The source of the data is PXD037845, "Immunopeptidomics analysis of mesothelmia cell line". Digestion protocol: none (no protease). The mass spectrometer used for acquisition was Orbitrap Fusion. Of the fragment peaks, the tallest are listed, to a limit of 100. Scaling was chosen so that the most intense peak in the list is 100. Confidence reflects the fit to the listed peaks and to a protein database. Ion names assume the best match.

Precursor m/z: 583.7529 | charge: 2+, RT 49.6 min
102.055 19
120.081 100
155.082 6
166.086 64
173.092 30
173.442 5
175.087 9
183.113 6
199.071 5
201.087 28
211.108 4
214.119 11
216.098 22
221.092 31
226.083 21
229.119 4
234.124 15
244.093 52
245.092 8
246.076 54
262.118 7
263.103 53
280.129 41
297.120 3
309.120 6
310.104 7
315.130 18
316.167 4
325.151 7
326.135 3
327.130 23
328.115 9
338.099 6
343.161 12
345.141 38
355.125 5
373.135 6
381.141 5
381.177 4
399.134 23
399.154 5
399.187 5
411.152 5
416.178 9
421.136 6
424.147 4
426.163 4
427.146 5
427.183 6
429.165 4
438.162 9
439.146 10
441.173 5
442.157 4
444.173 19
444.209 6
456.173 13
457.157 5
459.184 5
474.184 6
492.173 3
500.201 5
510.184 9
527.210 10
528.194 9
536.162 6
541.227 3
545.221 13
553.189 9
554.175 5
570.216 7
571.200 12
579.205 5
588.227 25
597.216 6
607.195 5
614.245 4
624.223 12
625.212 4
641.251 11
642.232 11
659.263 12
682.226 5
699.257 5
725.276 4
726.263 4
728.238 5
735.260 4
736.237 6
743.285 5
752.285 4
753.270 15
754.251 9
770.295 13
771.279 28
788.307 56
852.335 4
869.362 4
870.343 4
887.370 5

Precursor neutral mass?
Mass (neutral) 1165.491 Da, computed as (m/z − 1.00728) × 2.

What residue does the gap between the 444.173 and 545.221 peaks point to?
For a gap of 101.048, the match is threonine (T), with residue mass 101.048.

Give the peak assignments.
166.086  y1 +F
280.129  y2 +N
201.087  b2 +AE
315.130  b3 +N
444.173  b4 +E
545.221  b5 +T
659.263  b6 +N
788.307  b7 +E
887.370  b8 +V
262.118  y2-18
263.103  y2-17
297.120  b3-18
426.163  b4-18
427.146  b4-17
527.210  b5-18
528.194  b5-17
641.251  b6-18
642.232  b6-17
770.295  b7-18
771.279  b7-17
869.362  b8-18
870.343  b8-17
173.092  a2
416.178  a4
211.108  internal-EV-18
214.119  internal-VN
216.098  internal-TN
226.083  internal-EN-18
229.119  internal-EV
244.093  internal-EN
325.151  internal-NEV-18
327.130  internal-NET-18
343.161  internal-NEV
345.141  internal-NET
355.125  internal-ENE-18
373.135  internal-ENE
444.209  internal-TNEV
459.184  internal-NETN
474.184  internal-ENET
102.055  imm E
120.081  imm F

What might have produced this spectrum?
AENETNEVNF (prob. 99%)

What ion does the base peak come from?
Peak m/z 120.081 -> imm F: the immonium ion of phenylalanine.

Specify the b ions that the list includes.
b2, b3, b4, b5, b6, b7 and b8.